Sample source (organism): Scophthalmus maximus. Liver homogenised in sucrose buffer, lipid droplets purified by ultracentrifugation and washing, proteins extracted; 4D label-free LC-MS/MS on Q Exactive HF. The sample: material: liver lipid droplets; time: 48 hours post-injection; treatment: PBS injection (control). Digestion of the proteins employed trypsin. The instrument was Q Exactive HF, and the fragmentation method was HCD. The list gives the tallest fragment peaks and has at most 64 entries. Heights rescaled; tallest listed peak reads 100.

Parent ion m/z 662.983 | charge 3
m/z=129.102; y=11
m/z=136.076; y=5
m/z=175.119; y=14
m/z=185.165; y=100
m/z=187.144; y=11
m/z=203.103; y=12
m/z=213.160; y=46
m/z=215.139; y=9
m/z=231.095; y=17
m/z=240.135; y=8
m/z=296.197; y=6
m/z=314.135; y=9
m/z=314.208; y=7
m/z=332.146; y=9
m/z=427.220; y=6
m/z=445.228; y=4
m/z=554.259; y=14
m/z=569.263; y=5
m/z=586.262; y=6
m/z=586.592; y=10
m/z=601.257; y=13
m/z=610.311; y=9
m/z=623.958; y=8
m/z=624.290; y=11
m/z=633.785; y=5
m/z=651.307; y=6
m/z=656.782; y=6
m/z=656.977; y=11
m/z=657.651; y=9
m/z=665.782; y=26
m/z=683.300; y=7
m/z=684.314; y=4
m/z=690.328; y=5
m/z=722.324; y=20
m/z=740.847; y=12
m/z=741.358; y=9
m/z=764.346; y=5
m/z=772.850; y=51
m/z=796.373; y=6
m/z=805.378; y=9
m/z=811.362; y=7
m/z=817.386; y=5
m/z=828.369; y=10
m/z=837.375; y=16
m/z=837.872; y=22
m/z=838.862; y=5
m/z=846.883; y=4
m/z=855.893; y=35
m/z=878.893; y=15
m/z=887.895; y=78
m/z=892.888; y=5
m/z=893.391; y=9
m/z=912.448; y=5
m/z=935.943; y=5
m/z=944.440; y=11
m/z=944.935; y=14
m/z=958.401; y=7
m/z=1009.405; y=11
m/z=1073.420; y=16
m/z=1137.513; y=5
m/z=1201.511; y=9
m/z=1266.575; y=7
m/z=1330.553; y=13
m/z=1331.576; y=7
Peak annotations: y1 +R at 175.119; y4 +SYE at 554.259; y5 +E at 683.300; y6 +Q at 811.362; y7 +M[Oxidation] at 958.401; y8 +D at 1073.420; y9 +K at 1201.511; y9²⁺ at 601.257; y10 +E at 1330.553; y10²⁺ at 665.782; y11²⁺ +I at 722.324; y12²⁺ +T at 772.850; y13²⁺ +E at 837.375; y14²⁺ +T at 887.895; y15²⁺ +L at 944.440; b2 +VL at 213.160; b3 +T at 314.208; y9-CH4SO at 1137.513; y9-CH4SO²⁺ at 569.263; y10-CH4SO²⁺ at 633.785; y10-H2O²⁺ at 656.782; y11-CH4SO²⁺ at 690.328; y12-CH4SO²⁺ at 740.847; y12-NH3²⁺ at 764.346; y13-H2O²⁺ at 828.369; y14-CH4SO²⁺ at 855.893; y14-H2O²⁺ at 878.893; b3-H2O at 296.197; a2 at 185.165; precursor-H2O³⁺ at 656.977; internal LT-CO at 187.144; internal LT at 215.139; internal TET-H2O at 314.135; internal TET at 332.146; internal LTET at 445.228; Imm-Y at 136.076; y13²⁺+i at 837.872; y15²⁺+i at 944.935
First choice: VLTETIEKDM[Oxidation]QESYER (99%)
Molecular formula: C83H135N21O33S | Monoisotopic mass: 1985.9252 Da | Intensity explained: 76% | Cleavages seen: 13 of 15 | Measured neutral mass: 1985.927 Da | Residues the ladder does not order: S13-E15